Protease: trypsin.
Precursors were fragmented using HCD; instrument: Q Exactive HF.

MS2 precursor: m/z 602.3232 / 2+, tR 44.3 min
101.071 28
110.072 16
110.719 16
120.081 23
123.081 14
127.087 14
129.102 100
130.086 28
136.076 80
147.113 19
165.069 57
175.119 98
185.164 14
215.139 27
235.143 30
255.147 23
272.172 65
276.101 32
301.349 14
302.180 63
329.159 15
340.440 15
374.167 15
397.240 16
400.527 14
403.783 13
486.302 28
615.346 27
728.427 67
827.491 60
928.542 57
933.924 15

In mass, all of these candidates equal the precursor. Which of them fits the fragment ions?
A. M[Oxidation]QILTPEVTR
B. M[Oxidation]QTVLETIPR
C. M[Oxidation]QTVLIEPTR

B
b and y ions matched in the spectrum: 3 for A, 8 for B and 6 for C.

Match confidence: 99%
Annotated peaks: 101.071 (imm Q); 175.119 (y1); 215.139 (int. TI); 255.147 (y2-NH3); 272.172 (y2); 276.101 (b2); 486.302 (y4); 615.346 (y5); 728.427 (y6); 827.491 (y7); 928.542 (y8)